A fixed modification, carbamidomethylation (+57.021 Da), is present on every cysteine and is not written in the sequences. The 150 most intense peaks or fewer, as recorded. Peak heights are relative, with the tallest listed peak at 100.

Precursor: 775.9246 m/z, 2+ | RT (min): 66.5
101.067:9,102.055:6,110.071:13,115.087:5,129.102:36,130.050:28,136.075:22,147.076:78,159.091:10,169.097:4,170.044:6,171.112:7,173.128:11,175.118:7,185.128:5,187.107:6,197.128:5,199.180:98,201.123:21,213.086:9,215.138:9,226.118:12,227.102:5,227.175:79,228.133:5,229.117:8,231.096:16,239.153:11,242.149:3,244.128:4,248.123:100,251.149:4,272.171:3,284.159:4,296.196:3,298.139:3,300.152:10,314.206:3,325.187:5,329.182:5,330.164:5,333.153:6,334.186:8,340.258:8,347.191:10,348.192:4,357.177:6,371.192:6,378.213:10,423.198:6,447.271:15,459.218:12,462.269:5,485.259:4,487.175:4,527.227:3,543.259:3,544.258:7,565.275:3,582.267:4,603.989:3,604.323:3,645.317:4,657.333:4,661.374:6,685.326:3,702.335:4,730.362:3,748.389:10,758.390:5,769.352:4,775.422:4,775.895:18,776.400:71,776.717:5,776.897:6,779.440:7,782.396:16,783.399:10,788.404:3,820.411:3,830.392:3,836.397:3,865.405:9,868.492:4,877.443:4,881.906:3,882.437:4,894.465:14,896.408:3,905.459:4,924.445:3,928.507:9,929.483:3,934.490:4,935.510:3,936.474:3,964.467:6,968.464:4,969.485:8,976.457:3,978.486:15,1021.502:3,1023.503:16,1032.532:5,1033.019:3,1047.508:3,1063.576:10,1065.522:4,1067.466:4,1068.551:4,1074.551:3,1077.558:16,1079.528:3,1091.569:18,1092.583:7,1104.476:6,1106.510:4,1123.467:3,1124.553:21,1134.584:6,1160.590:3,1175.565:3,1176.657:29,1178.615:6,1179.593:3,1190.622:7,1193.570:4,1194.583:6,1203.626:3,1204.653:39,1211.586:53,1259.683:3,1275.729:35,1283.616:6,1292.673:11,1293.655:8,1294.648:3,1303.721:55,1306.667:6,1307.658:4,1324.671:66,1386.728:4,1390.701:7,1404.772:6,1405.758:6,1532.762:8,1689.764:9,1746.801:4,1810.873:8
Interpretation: IILSTEDRYIVTQ
Match confidence: 99%
Other contenders: none found
Chemical formula: C69H115N17O23 | Explained intensity: 54% | Bonds covered: 11 of 12 | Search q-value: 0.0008 | Protein's organism: Mus musculus | Order taken from the database: none
Peak identities: [(102.055, "E immonium"), (130.050, "y1-NH3"), (136.075, "Y immonium"), (147.076, "y1"), (173.128, "int(LS-CO)"), (199.180, "a2"), (201.123, "int(LS)"), (227.175, "b2"), (231.096, "y2-NH3"), (248.123, "y2"), (296.196, "int(ILS-H2O)"), (314.206, "int(ILS)"), (329.182, "y3-H2O"), (330.164, "y3-NH3"), (340.258, "b3"), (347.191, "y3"), (348.192, "y3 M+1"), (779.440, "y6"), (877.443, "y7-NH3"), (894.465, "y7"), (928.507, "b8"), (1023.503, "y8"), (1063.576, "a9"), (1074.551, "b9-NH3"), (1091.569, "b9"), (1124.553, "y9"), (1176.657, "a10"), (1193.570, "y10-H2O"), (1194.583, "y10-H2O M+1"), (1204.653, "b10"), (1211.586, "y10"), (1275.729, "a11"), (1303.721, "b11"), (1306.667, "y11-H2O"), (1324.671, "y11"), (1404.772, "b12")]

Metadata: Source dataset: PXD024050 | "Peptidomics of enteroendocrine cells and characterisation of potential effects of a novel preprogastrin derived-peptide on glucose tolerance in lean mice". Source species: Mus musculus. A protease was not used on the sample before the peptides were measured. The peptides were measured on Q Exactive.